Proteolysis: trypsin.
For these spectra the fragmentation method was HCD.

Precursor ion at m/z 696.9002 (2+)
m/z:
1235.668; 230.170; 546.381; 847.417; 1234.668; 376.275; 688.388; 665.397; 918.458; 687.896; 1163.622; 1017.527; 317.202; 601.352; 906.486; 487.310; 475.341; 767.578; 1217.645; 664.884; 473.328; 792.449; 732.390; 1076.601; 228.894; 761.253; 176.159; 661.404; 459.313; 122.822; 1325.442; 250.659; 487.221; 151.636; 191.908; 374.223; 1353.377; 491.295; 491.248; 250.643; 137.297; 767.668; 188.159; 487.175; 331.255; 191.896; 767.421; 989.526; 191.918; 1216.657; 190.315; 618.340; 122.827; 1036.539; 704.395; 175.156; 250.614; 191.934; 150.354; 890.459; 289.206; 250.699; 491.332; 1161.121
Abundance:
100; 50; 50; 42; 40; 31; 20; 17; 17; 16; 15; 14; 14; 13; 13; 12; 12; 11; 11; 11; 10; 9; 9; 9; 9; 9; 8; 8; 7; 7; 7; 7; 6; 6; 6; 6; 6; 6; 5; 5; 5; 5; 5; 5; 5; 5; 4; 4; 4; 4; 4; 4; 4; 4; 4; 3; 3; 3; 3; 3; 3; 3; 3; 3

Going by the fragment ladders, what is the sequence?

Neutral mass 1391.786 Da (precursor m/z 696.9002, 2+).

The y-ion series, read from the C-terminus, with a start of 19.018 (water plus a proton):
y1 376.275: +357.257 = K(+229.16)
y2 475.341: +99.066 = V
y3 546.381: +71.040 = A
y4 661.404: +115.023 = D
y5 792.449: +131.045 = M
y6 906.486: +114.037 = N
y8 1076.601: +170.115 = a gap, perhaps A + V, or G + L/I
Step from the last y ion to MH+: 316.19 = S with the terminal +229.16

b series, read from the N-terminus, beginning at a proton (1.007):
b1 317.202: +316.195 = S with the terminal +229.16
b2 374.223: +57.021 = G
b3 487.310: +113.087 = L/I
b4 601.352: +114.042 = N
b5 732.390: +131.038 = M
b6 847.417: +115.027 = D
b7 918.458: +71.041 = A
b8 1017.527: +99.069 = V
MH+ - H2O - last b ion: 357.26 = K(+229.16)

Peptide: [TMT6plex]-SGLNMDAVK[TMT6plex] | calculated mass: 1391.785 Da. The masses do not tell L from I, so that choice is not read from the ladders.

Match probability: 99%
Identified fragments:
- 230.170: whole tag
- 289.206: a1
- 317.202: b1
- 374.223: b2
- 376.275: y1
- 459.313: a3
- 475.341: y2
- 487.310: b3
- 546.381: y3
- 601.352: b4
- 661.404: y4
- 687.896: precursor-H2O++
- 688.388: precursor-NH3++
- 704.395: a5
- 732.390: b5
- 792.449: y5
- 847.417: b6
- 890.459: a7
- 906.486: y6
- 918.458: b7
- 989.526: a8
- 1017.527: b8
- 1076.601: y8